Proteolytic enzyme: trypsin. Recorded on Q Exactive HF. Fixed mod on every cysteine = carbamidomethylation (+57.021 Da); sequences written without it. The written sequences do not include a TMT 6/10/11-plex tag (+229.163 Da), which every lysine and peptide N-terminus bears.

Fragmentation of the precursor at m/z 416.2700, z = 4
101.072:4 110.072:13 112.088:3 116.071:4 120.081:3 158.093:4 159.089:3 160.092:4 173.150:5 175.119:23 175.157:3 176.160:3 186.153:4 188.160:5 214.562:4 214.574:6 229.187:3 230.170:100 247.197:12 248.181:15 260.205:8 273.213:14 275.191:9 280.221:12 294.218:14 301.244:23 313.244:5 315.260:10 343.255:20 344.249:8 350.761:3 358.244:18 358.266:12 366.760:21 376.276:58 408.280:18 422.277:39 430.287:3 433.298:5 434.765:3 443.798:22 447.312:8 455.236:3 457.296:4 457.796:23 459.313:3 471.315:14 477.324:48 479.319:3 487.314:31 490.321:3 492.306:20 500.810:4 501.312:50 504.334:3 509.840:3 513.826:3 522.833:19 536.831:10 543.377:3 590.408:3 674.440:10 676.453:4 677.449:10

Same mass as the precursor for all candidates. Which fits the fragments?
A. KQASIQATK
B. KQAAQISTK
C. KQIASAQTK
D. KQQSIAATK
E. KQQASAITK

KQQASAITK, listed as E. b and y ions matched to peaks: 4 for A, 5 for B, 4 for C, 5 for D and 9 for E.

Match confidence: 0.99
Ions assigned:
  101.072 immonium Q
  230.170 whole tag
  294.218 b1 2+
  358.244 b2 2+
  358.266 y1-H2O
  376.276 y1
  422.277 b3 2+
  457.796 b4 2+
  459.313 y2-H2O
  477.324 y2
  492.306 b5-H2O 2+
  501.312 b5 2+
  536.831 b6 2+
  590.408 y3